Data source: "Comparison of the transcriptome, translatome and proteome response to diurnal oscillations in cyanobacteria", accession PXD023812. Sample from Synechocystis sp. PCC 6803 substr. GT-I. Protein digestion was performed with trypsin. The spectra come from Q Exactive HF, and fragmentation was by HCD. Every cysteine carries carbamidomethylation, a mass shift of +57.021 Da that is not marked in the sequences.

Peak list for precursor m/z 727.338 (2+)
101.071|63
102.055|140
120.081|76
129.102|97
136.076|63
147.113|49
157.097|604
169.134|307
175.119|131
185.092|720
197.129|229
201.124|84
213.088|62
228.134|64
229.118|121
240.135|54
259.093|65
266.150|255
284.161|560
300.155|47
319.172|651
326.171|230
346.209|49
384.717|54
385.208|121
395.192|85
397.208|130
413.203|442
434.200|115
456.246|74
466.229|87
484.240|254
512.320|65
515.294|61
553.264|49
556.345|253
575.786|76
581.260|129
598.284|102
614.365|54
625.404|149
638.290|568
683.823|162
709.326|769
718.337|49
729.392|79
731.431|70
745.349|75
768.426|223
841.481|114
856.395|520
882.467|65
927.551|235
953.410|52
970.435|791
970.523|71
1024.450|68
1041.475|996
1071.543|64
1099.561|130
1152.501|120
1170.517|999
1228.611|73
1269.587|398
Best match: SPVEANFAGFDGSR
Conf.: 0.99
Modified residues: none | Molecular formula: C63H92N18O22 | Matched intensity: 81% | Cleavages seen: 11 of 13 | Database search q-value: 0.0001 | Organism: Synechocystis sp. | Order not shown by the fragments: G9-F10, G12-S13
Interpreted peaks:
101.071|63 (unassigned)
102.055|140 (E immonium)
120.081|76 (F immonium)
129.102|97 (unassigned)
136.076|63 (unassigned)
147.113|49 (unassigned)
157.097|604 (a2)
169.134|307 (int(PV-CO))
175.119|131 (y1)
185.092|720 (b2)
197.129|229 (int(PV))
201.124|84 (int(VE-CO))
213.088|62 (unassigned)
228.134|64 (unassigned)
229.118|121 (int(VE))
240.135|54 (unassigned)
259.093|65 (unassigned)
266.150|255 (b3-H2O)
284.161|560 (b3)
300.155|47 (int(VEA))
319.172|651 (y3)
326.171|230 (int(PVE))
346.209|49 (unassigned)
384.717|54 (unassigned)
385.208|121 (a4)
395.192|85 (b4-H2O)
397.208|130 (int(PVEA))
413.203|442 (b4)
434.200|115 (y4)
456.246|74 (a5)
466.229|87 (b5-H2O)
484.240|254 (b5)
512.320|65 (unassigned)
515.294|61 (unassigned)
553.264|49 (unassigned)
556.345|253 (unassigned)
575.786|76 (unassigned)
581.260|129 (unassigned)
598.284|102 (b6)
614.365|54 (unassigned)
625.404|149 (unassigned)
638.290|568 (y6)
683.823|162 (y13++)
709.326|769 (y7)
718.337|49 (prec-H2O++)
729.392|79 (unassigned)
731.431|70 (unassigned)
745.349|75 (b7)
768.426|223 (unassigned)
841.481|114 (unassigned)
856.395|520 (y8)
882.467|65 (unassigned)
927.551|235 (unassigned)
953.410|52 (y9-NH3)
970.435|791 (y9)
970.523|71 (unassigned)
1024.450|68 (y10-NH3)
1041.475|996 (y10)
1071.543|64 (unassigned)
1099.561|130 (unassigned)
1152.501|120 (y11-H2O)
1170.517|999 (y11)
1228.611|73 (unassigned)
1269.587|398 (y12)